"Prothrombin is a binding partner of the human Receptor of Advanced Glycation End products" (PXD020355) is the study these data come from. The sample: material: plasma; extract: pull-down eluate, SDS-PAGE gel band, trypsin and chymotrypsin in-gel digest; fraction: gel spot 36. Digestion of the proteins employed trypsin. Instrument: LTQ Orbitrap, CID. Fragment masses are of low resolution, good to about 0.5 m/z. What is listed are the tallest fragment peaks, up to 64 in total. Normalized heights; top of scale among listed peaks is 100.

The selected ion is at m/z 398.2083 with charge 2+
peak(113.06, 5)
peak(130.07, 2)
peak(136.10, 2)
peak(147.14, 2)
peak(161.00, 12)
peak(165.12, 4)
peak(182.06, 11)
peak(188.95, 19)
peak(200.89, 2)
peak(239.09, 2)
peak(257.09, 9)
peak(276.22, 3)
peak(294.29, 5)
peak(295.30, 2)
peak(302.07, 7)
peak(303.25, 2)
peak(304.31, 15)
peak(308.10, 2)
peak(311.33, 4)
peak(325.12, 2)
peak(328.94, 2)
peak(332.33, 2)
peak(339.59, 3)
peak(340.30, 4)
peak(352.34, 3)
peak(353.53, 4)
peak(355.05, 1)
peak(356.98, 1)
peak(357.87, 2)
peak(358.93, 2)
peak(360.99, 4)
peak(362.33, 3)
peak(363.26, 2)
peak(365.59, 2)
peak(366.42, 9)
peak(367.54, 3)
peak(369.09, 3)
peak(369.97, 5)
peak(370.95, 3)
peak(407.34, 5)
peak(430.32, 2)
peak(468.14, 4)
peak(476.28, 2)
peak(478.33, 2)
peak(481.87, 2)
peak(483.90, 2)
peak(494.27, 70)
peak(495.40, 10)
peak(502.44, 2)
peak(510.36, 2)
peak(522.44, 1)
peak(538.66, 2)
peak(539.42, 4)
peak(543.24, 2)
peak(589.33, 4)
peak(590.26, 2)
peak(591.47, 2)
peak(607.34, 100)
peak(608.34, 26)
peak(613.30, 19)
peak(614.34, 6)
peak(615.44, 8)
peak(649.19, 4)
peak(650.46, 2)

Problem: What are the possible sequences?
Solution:
1. GMISLM(+15.99)K, probability 99%

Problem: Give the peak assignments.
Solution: y1 = 147.14; y2 = 294.29; y3 = 407.34; y4 = 494.27; y5 = 607.34; y5^2 = 304.31; b2 = 188.95; b3 = 302.07; b6 = 649.19; y2-H2O = 276.22; y5-H2O = 589.33; a2 = 161.00; y4 isotope = 495.40; y5 isotope = 608.34

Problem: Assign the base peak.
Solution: Peak m/z 607.34 -> y5: the last 5 residues (ISLMK), charge 1+.

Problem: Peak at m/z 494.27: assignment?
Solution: m/z 494.27, ion y4, the last 4 residues (SLMK), charge 1+.